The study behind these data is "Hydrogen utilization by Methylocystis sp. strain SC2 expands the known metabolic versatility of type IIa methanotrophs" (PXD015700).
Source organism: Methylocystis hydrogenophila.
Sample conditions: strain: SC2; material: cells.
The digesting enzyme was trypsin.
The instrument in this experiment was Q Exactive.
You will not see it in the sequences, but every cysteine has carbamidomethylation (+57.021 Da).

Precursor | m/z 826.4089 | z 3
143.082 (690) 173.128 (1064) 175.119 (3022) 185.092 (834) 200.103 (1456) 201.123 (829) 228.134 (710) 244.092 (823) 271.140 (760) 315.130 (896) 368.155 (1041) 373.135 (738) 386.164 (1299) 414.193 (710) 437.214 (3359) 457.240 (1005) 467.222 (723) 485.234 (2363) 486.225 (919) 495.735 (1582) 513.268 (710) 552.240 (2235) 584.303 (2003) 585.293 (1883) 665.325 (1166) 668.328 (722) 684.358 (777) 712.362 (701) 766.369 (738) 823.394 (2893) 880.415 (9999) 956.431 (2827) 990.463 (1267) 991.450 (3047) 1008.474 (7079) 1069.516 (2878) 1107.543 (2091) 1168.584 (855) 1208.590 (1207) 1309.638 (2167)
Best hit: AAGADVVGAEDLVTTVQGGTIDFDR (confident, 99%)
Calculated mass: 2476.2082 Da | Backbone bonds with an ion: 20 of 24 | Peptide ends: one end was not made by the enzyme | Residues whose order the peaks leave open: G8-A9, E10-D11, F23-D24
Ions assigned:
  143.082 b2
  173.128 internal VT-CO
  175.119 y1
  200.103 b3
  201.123 internal VT
  228.134 internal VQ
  244.092 internal GAD
  271.140 b4
  315.130 internal AGAD
  368.155 b5-H2O
  373.135 internal GAED
  386.164 b5
  437.214 y3
  457.240 a6
  467.222 b6-H2O
  485.234 b6
  495.735 y9-H2O++
  552.240 y4
  584.303 b7
  665.325 y5
  712.362 b9
  766.369 y6
  823.394 y7
  880.415 y8
  956.431 b11
  990.463 y9-H2O
  991.450 y9-NH3
  1008.474 y9
  1069.516 b12
  1107.543 y10
  1168.584 b13
  1208.590 y11
  1309.638 y12